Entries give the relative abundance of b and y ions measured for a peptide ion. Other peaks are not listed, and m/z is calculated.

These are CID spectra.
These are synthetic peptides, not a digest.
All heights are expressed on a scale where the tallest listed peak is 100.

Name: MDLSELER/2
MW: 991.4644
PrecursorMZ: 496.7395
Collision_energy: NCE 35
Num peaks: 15
175.1190 7 y1
247.0747 53 b2
304.1616 12 y2
360.1588 34 b3
373.7058 7 y6^2
417.2456 24 y3
431.2193 1 y7^2
447.1908 10 b4
546.2882 36 y4
576.2334 6 b5
633.3203 93 y5
689.3174 5 b6
746.4043 100 y6
818.3600 5 b7
861.4312 46 y7

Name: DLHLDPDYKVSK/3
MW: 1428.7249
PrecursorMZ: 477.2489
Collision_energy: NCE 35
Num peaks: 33
147.1128 4 y1
167.1103 1 y3^2
229.1183 4 b2
231.1577 1 y4^2
234.1448 2 y2
240.1343 1 b4^2
297.6477 1 b5^2
333.2133 6 y3
346.1741 2 b6^2
366.1772 11 b3
370.2029 10 y6^2
403.6876 4 b7^2
418.7292 100 y7^2
461.3082 13 y4
479.2613 2 b4
485.2193 2 b8^2
532.7848 7 y9^2
549.2667 4 b9^2
594.2882 67 b5
598.8010 5 b10^2
601.3142 20 y10^2
624.3715 9 y5
642.3170 7 b11^2
657.8563 2 y11^2
691.3409 3 b6
739.3985 4 y6
806.3679 14 b7
836.4512 2 y7
951.4782 1 y8
969.4312 1 b8
1064.5623 1 y9
1097.5262 1 b9
1201.6212 1 y10

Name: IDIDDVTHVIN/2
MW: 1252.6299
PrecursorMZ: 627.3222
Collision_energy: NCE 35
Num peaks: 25
229.1183 6 b2
246.1448 6 y2
342.2024 3 b3
345.2133 1 y3
399.2112 1 y7^2
455.2193 4 b8^2
456.7247 1 y8^2
457.2293 4 b4
482.2722 6 y4
504.7535 33 b9^2
513.2667 13 y9^2
561.2955 35 b10^2
570.7802 2 y10^2
572.2562 4 b5
583.3198 16 y5
671.3246 6 b6
682.3882 6 y6
772.3723 2 b7
797.4152 8 y7
909.4312 8 b8
912.4421 16 y8
1008.4996 66 b9
1025.5262 13 y9
1121.5837 100 b10
1140.5531 4 y10

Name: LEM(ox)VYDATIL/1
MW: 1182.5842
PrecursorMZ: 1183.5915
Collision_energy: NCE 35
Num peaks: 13
390.1693 1 b3
417.2708 1 y4
489.2378 1 b4
532.2977 1 y5
652.3011 5 b5
695.3610 1 y6
767.3280 8 b6
794.4294 1 y7
838.3651 19 b7
939.4128 33 b8
941.4648 1 y8
1052.4968 100 b9
1070.5074 1 y9